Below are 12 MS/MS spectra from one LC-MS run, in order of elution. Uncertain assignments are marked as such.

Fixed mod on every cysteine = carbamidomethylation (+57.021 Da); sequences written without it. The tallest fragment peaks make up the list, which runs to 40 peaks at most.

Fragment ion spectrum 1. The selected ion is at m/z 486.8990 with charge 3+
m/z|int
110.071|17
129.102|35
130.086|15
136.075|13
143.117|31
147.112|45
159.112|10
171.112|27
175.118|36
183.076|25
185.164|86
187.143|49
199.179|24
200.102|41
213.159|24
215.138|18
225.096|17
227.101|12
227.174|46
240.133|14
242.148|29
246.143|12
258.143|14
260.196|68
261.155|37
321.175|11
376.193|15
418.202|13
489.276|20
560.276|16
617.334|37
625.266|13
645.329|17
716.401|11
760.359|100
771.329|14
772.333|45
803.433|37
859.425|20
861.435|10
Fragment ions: y1 = 175.12; b6-NH3 = 625.27; Imm-H = 110.07
Proposed peptide: SQTTSHDALDVER
Match confidence: 0.60
Alternative assignments: another sequence or form, probability 0.40
Another precursor seems to contribute: IVDNIQDR, charge 2, m/z 486.76; its peaks: b2 = 213.16; y3 = 418.20; y5 = 645.33; y6 = 760.36; y7 = 859.43

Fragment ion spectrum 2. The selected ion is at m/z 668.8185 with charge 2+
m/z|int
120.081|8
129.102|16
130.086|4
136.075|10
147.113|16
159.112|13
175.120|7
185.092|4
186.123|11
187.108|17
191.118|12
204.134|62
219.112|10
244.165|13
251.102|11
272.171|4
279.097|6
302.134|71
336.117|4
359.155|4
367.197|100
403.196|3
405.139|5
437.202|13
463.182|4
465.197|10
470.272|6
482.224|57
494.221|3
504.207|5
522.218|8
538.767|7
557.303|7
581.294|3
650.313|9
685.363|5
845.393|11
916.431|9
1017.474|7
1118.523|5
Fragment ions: y1 = 175.12; y2 = 272.17; y4 = 470.27; y5 = 557.30; y6 = 685.36; y7 = 845.39; y8 = 916.43; y9 = 1017.47; y10 = 1118.52; b2 = 219.11; b4-H2O = 403.20; a2 = 191.12; Imm-F = 120.08
Proposed peptide: AFTTACQSPTPR
Match confidence: 0.99

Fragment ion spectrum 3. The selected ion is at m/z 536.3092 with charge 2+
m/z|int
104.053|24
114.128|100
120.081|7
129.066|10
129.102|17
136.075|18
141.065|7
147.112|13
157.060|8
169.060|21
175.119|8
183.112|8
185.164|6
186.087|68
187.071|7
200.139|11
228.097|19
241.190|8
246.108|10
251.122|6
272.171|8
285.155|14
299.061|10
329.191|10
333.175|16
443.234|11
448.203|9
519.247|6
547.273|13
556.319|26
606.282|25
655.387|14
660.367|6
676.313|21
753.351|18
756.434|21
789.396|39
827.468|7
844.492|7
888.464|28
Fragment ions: y1 = 147.11; y7 = 660.37; y9 = 844.49; y1-H2O = 129.10; y9-NH3 = 827.47; a2 = 200.14
Proposed peptide: QVIAAAVASNK
Match confidence: 0.90
Another precursor seems to contribute: GQVLEVDGEK, charge 2, m/z 537.28; its peaks: b2 = 186.09; b3 = 285.16; y3 = 333.18; y4 = 448.20; y5 = 547.27; y6 = 676.31; y7 = 789.40; y8 = 888.46

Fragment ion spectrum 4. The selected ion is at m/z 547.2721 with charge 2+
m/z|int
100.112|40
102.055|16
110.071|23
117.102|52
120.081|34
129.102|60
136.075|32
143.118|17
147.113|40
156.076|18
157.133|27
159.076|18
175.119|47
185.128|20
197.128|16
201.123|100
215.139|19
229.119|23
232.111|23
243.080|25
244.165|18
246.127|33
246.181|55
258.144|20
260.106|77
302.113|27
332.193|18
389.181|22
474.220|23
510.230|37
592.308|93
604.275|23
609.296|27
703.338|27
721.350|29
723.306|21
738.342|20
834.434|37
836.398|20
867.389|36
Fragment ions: y1 = 147.11; y3 = 332.19; y5 = 592.31; y6 = 721.35; y7 = 834.43; b2 = 260.11; y1-H2O = 129.10; y6-H2O = 703.34; a2 = 232.11; int(PYQ) = 389.18; Imm-E = 102.06; Imm-Y = 136.08
Proposed peptide: VCIEPYQGK
Match confidence: 0.98

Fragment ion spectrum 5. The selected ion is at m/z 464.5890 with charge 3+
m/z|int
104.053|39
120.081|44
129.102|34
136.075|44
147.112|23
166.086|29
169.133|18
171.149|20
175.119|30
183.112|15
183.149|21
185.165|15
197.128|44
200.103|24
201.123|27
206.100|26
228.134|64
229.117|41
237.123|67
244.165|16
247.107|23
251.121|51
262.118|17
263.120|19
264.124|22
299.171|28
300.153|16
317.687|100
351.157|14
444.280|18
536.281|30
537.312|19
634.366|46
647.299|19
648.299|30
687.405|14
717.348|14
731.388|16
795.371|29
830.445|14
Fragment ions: y1 = 147.11; y4 = 444.28; y6 = 687.41; y1-H2O = 129.10; Imm-Y = 136.08
Proposed peptide: QYSNVLDKPLSK
Match confidence: 0.90

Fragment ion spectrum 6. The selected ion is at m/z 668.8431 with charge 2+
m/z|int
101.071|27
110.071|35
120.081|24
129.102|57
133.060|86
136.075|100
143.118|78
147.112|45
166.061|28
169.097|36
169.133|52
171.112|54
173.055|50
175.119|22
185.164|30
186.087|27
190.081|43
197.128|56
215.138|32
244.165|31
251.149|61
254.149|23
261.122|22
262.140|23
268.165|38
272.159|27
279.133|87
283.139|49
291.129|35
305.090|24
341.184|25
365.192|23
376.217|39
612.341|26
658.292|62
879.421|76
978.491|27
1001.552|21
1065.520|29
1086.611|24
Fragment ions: y1 = 147.11; y3 = 376.22; y7 = 879.42; y8 = 978.49; y9 = 1065.52; b2 = 171.11; b3 = 272.16; y1-H2O = 129.10; b3-H2O = 254.15; b4-H2O = 341.18; a2 = 143.12; a3 = 244.17; Imm-Q = 101.07
Proposed peptide: GLTSVCETLTQK
Match confidence: 0.99

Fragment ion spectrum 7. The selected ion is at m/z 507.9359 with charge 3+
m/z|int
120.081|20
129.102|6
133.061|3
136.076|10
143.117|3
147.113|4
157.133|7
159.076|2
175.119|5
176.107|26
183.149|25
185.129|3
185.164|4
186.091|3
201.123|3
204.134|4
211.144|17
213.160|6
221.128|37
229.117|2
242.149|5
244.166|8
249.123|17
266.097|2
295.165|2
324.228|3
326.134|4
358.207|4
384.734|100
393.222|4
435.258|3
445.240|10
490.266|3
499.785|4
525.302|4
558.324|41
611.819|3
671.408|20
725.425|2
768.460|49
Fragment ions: y1 = 147.11; y2 = 204.13; y7 = 725.43; y12++ = 611.82; b2 = 185.13; y1-H2O = 129.10; y4-NH3++ = 201.12; a2 = 157.13
Proposed peptide: IADGPDEVHLGTIGK
Match confidence: 0.90
Another precursor seems to contribute: FTPLLSNPK, charge 2, m/z 508.79; its peaks: y2 = 244.17; b2 = 249.12; y3 = 358.21; y4 = 445.24; y5 = 558.32; y6 = 671.41; y7 = 768.46

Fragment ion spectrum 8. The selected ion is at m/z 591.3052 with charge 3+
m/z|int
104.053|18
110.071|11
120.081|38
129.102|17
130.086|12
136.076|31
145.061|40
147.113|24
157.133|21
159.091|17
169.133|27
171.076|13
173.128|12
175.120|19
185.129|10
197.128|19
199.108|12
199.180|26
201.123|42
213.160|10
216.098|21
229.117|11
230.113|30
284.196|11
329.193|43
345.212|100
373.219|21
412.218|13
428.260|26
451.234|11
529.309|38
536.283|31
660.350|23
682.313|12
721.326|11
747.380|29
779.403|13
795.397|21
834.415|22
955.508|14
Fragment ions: y1 = 175.12; y3 = 373.22; y4 = 536.28; y7 = 779.40; b2 = 229.12; b7 = 682.31; b8 = 795.40; a2 = 201.12; Imm-H = 110.07; Imm-Y = 136.08
Proposed peptide: DITSHAGLPTGSVYPTR
Match confidence: 0.90

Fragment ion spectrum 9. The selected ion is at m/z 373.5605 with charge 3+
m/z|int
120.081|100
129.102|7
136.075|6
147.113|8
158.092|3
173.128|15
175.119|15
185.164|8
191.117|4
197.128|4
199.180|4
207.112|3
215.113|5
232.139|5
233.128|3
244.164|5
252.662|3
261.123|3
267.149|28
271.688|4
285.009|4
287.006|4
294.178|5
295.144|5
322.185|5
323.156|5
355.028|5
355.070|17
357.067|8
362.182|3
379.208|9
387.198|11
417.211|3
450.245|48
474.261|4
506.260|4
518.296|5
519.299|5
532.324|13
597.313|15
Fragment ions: y1 = 175.12; y2 = 232.14; y4 = 474.26; y5++ = 294.18; b3 = 322.19; b5 = 532.32; y1-NH3 = 158.09; y2-NH3 = 215.11
Proposed peptide: HAIPILLEGR
Match confidence: 0.90

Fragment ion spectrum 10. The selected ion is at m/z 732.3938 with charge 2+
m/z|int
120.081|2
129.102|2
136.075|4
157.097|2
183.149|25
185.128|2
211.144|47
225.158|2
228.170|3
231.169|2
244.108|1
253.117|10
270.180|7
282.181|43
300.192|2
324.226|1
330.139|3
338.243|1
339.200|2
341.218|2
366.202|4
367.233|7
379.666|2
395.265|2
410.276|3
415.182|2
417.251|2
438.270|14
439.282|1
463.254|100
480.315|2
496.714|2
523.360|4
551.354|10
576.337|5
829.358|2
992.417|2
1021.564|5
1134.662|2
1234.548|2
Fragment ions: y9 = 1021.56; y10 = 1134.66; b4 = 330.14; Imm-Y = 136.08
Proposed peptide: SGGQLGGELILTYR
Match confidence: 0.60
Alternative assignments: another sequence or form, probability 0.40

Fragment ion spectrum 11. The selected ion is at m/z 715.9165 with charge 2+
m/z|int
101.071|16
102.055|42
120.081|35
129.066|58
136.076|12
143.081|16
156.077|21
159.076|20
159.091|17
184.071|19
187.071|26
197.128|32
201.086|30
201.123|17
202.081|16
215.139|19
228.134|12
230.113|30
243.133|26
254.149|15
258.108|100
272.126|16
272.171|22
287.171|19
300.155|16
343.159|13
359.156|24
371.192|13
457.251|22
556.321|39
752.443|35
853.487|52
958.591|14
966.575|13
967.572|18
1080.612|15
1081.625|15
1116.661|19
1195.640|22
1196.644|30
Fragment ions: y10 = 958.59; y12 = 1116.66; b3 = 202.08; b3-H2O = 184.07
Proposed peptide: GSGLGTSSILAAAVVK
Match confidence: 0.60
Alternative assignments: another sequence or form, probability 0.40

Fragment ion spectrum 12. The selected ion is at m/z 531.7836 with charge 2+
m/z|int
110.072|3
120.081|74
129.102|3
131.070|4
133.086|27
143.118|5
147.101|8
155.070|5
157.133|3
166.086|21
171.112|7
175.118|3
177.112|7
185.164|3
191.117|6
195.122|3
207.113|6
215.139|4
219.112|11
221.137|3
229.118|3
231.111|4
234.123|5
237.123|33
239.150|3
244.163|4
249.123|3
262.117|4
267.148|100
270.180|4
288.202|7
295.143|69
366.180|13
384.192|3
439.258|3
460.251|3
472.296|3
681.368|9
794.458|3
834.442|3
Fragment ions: y1 = 175.12; y2 = 288.20; y4 = 460.25; y7 = 834.44; b2 = 229.12; Imm-F = 120.08
Proposed peptide: LDFNLGDLR
Match confidence: 0.98

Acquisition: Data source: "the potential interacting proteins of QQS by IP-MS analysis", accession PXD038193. In terms of species, the sample is from Arabidopsis thaliana. Conditions of this sample: material: anthers; time: flower stage 12-15; genotype: QQS overexpression (35S:QQS-GFP); extract: anti-GFP immunoprecipitation. Proteins were digested with trypsin. Acquisition: HCD on LTQ.